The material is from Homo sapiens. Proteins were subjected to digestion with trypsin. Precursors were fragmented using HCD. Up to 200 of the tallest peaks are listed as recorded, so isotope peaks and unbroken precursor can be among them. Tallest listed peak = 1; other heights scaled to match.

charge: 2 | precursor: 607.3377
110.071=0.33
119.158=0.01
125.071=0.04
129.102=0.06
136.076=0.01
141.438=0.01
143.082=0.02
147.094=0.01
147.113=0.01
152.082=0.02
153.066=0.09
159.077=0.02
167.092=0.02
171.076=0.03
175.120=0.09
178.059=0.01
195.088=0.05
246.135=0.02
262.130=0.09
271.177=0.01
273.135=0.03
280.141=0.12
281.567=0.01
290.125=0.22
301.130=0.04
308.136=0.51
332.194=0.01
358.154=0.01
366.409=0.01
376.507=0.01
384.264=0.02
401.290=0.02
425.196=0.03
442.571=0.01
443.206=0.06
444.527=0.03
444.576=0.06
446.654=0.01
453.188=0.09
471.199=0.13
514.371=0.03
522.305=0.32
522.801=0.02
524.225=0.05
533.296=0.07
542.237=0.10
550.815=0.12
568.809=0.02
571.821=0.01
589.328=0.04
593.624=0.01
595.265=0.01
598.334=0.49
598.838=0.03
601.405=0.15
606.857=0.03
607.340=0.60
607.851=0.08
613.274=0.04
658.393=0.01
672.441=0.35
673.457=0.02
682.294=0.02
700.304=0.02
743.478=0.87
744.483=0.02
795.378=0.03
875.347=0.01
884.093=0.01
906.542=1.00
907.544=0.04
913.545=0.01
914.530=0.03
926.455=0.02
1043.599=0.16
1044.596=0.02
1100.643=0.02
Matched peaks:
175.120  y1 +R
401.290  y3 +II
514.371  y4 +I
601.405  y5 +S
672.441  y6 +A
743.478  y7 +A
906.542  y8 +Y
1043.599  y9 +H
522.305  y9++
550.815  y10++ +G
171.076  b2 +[Acetyl]-AG
308.136  b3 +H
471.199  b4 +Y
542.237  b5 +A
613.274  b6 +A
700.304  b7 +S
271.177  y2-NH3
384.264  y3-NH3
153.066  b2-H2O
290.125  b3-H2O
453.188  b4-H2O
524.225  b5-H2O
595.265  b6-H2O
682.294  b7-H2O
795.378  b8-H2O
143.082  a2
280.141  a3
443.206  a4
598.334  parent-H2O++
607.340  parent++
159.077  internal AS
167.092  internal GH-CO
195.088  internal GH
273.135  internal HY-CO
301.130  internal HY
358.154  internal GHY
110.071  imm. H
136.076  imm. Y
522.801  y9++ iso1
598.838  parent-H2O++ iso1
744.483  y7 iso1
907.544  y8 iso1
1044.596  y9 iso1
Proposed peptide: [Acetyl]-AGHYAASIIIR
Match probability: 99%
Alternative assignments: nothing close
Mods: acetylation on the N-terminus; Precursor mass error: -0.5 ppm; Matched intensity: 88%; Protein: Adenosine kinase (ADK, P55263); Species: Homo sapiens; Neutral mass: 1212.661 Da